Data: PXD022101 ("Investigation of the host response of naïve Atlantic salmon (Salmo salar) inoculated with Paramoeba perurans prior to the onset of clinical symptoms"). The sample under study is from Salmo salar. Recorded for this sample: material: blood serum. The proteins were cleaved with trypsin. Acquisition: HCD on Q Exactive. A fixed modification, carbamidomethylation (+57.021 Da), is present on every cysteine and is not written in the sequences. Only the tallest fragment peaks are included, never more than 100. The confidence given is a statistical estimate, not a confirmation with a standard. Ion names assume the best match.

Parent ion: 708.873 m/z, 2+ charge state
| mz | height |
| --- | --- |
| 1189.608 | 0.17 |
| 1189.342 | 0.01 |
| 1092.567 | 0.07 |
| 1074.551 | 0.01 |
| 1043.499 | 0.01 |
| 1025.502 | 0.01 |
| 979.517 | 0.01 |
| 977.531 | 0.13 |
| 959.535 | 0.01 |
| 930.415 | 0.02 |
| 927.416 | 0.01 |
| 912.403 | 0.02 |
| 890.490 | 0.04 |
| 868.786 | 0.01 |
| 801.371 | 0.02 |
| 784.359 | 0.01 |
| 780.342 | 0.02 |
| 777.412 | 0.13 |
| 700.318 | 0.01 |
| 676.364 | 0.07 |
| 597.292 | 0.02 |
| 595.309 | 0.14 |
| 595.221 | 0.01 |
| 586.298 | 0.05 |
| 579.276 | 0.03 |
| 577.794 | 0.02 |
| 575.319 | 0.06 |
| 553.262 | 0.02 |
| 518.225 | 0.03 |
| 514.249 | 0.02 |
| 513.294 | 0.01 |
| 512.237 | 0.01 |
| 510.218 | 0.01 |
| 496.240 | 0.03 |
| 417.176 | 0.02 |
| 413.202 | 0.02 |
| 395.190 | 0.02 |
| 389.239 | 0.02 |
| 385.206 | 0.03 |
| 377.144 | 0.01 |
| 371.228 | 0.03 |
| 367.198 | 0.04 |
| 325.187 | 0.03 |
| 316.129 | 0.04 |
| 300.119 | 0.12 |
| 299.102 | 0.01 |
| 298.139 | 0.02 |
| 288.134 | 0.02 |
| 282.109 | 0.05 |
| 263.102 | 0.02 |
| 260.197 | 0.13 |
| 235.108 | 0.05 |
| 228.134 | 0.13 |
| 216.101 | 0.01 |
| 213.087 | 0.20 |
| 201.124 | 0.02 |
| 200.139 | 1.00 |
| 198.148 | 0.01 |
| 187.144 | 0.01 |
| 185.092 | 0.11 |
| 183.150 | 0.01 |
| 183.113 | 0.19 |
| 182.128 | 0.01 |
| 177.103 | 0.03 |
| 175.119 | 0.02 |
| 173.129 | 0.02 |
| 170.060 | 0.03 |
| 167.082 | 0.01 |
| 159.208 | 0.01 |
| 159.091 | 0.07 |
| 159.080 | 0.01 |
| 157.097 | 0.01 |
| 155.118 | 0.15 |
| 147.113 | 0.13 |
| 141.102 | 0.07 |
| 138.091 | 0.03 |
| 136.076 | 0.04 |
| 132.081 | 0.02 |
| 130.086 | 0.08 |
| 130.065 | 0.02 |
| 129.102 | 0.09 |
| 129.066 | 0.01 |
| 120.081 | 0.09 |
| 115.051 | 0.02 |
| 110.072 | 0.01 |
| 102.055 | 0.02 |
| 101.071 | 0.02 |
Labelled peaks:
mz,ion
102.055,imm E
129.102,y1-H2O
130.086,y1-NH3
147.113,y1
159.091,imm W
173.129,int(SL-CO)
183.113,int(SL-H2O)
185.092,int(PD-CO)
200.139,a2
201.124,int(SL)
213.087,int(PD)
228.134,b2
260.197,y2
282.109,int(PDS-H2O)
288.134,int(TW)
300.119,int(PDS)
316.129,int(WE)
325.187,b3
371.228,y3-H2O
389.239,y3
413.202,int(LPDS)
417.176,int(TWE)
510.218,b5-NH3
514.249,int(PDSLT)
518.225,int(TTWE)
575.319,y4
586.298,y10-H2O^2+
595.309,y10^2+
676.364,y5
777.412,y6
890.490,y7
977.531,y8
1074.551,y9-H2O
1092.567,y9
1189.608,y10
Best hit: NLPDSLTTWEIK - 0.99
PTMs: none; Calculated monoisotopic mass: 1415.7296 Da; Explained intensity: 74%; Bond coverage: 10 of 11; Protein match: Complement C5 isoform X1 (c5, A0A1S3PRG9); Measured neutral mass: 1415.731 Da; Order taken from the database: N1-L2